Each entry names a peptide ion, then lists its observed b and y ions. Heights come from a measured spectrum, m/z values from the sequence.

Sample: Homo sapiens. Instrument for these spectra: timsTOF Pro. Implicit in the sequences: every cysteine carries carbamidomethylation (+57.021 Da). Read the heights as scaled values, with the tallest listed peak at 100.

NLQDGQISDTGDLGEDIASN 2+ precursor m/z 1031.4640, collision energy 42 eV
{220.093, 82%} y2 | {291.130, 94%} y3
{356.193, 53%} b3 | {471.220, 67%} b4
{519.241, 78%} y5 | {528.241, 76%} b5
{656.300, 60%} b6 | {705.305, 59%} y7
{769.384, 74%} b7 | {818.389, 69%} y8
{856.416, 12%} b8 | {933.416, 12%} y9
{971.443, 28%} b9 | {990.437, 84%} y10
{1072.491, 60%} b10 | {1091.485, 100%} y11
{1244.539, 11%} b12 | {1293.544, 45%} y13
{1357.623, 62%} b13 | {1406.628, 23%} y14
{1658.714, 64%} b16

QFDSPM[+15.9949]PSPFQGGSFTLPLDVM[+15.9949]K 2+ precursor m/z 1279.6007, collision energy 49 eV
{294.148, 48%} y2 | {393.217, 56%} y3
{478.193, 36%} b4 | {508.244, 37%} y4
{575.246, 64%} b5 | {621.328, 40%} y5
{718.380, 90%} y6 | {722.281, 100%} b6
{819.334, 25%} b7 | {831.464, 24%} y7
{932.512, 64%} y8 | {1166.613, 30%} y10
{1278.546, 55%} b11 | {1280.656, 57%} y12
{1479.621, 27%} b14

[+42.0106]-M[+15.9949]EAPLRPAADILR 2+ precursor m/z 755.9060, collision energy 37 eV
{319.096, 61%} b2 | {390.133, 70%} b3
{401.287, 54%} y3 | {516.314, 49%} y4
{658.388, 41%} y6 | {755.441, 56%} y7
{756.371, 100%} b6 | {1110.525, 14%} b10
{1223.609, 9%} b11

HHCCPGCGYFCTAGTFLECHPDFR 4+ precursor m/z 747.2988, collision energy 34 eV
{275.125, 38%} b2 | {322.187, 44%} y2
{336.167, 57%} y5^2+ | {375.134, 44%} b6^2+
{435.156, 35%} b3 | {437.214, 18%} y3
{455.149, 42%} b7^2+ | {483.660, 36%} b8^2+
{534.267, 49%} y4 | {537.245, 8%} y8^2+
{565.192, 48%} b9^2+ | {595.186, 100%} b4
{610.779, 41%} y9^2+ | {661.303, 77%} y10^2+
{671.326, 15%} y5 | {689.814, 61%} y11^2+
{692.239, 43%} b5 | {718.741, 7%} b11^2+
{725.333, 64%} y12^2+ | {749.261, 50%} b6
{775.856, 42%} y13^2+ | {831.357, 25%} y6
{855.872, 40%} y14^2+ | {909.291, 26%} b7
{929.406, 59%} y15^2+ | {960.399, 23%} y7
{966.313, 38%} b8 | {1039.448, 24%} y17^2+
{1073.483, 21%} y8 | {1119.464, 44%} y18^2+
{1129.376, 41%} b9 | {1220.552, 7%} y9
{1378.621, 24%} y11

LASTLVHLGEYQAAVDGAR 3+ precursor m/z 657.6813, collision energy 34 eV
{246.156, 9%} y2 | {259.140, 11%} y5^2+
{272.160, 9%} b3 | {303.178, 17%} y3
{373.208, 22%} b4 | {418.204, 28%} y4
{486.292, 12%} b5 | {517.273, 35%} y5
{585.361, 9%} b6 | {588.310, 84%} y6
{592.819, 10%} b11^2+ | {656.848, 15%} b12^2+
{659.347, 100%} y7 | {692.367, 7%} b13^2+
{693.842, 27%} y13^2+ | {722.420, 20%} b7
{743.376, 29%} y14^2+ | {787.406, 4%} y8
{799.918, 9%} y15^2+ | {835.504, 19%} b8
{850.442, 16%} y16^2+ | {892.525, 6%} b9
{893.958, 34%} y17^2+ | {929.476, 14%} y18^2+
{950.469, 17%} y9 | {1021.568, 15%} b10
{1079.512, 9%} y10 | {1136.533, 10%} y11
{1184.631, 2%} b11 | {1249.617, 2%} y12
{1312.690, 7%} b12 | {1386.676, 2%} y13

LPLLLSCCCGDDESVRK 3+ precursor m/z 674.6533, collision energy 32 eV
{211.144, 49%} b2 | {303.214, 51%} y2
{324.228, 66%} b3 | {402.282, 59%} y3
{437.312, 47%} b4 | {453.220, 56%} y8^2+
{489.314, 29%} y4 | {550.396, 33%} b5
{613.250, 54%} y10^2+ | {618.357, 43%} y5
{637.428, 32%} b6 | {693.266, 55%} y11^2+
{733.384, 34%} y6 | {736.782, 57%} y12^2+
{793.324, 81%} y13^2+ | {797.459, 20%} b7
{848.411, 39%} y7 | {849.866, 100%} y14^2+
{905.432, 60%} y8 | {906.408, 34%} y15^2+
{954.934, 73%} y16^2+ | {957.490, 38%} b8
{1065.463, 51%} y9 | {1225.494, 23%} y10

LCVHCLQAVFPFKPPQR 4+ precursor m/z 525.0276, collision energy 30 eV
{274.122, 13%} b2 | {303.178, 8%} y2
{335.644, 28%} b5^2+ | {400.230, 40%} y3
{435.253, 42%} y7^2+ | {456.215, 12%} b7^2+
{491.733, 25%} b8^2+ | {497.283, 100%} y4
{508.787, 14%} y8^2+ | {510.249, 21%} b4
{541.268, 8%} b9^2+ | {593.840, 13%} y10^2+
{625.378, 40%} y5 | {670.280, 42%} b5
{714.412, 20%} y12^2+ | {772.446, 45%} y6
{783.364, 9%} b6 | {794.427, 15%} y13^2+
{869.499, 17%} y7 | {911.423, 15%} b7
{982.460, 7%} b8 | {1016.568, 11%} y8
{1115.636, 7%} y9

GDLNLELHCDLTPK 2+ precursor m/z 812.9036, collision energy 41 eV
{244.166, 84%} y2 | {286.140, 53%} b3
{345.213, 47%} y3 | {400.183, 71%} b4
{458.297, 40%} y4 | {513.267, 64%} b5
{573.324, 33%} y5 | {642.309, 100%} b6
{733.355, 50%} y6 | {755.393, 46%} b7
{870.414, 47%} y7 | {892.452, 51%} b8
{983.498, 51%} y8 | {1052.483, 28%} b9
{1112.541, 76%} y9 | {1167.510, 53%} b10
{1225.625, 16%} y10 | {1280.594, 31%} b11
{1381.642, 30%} b12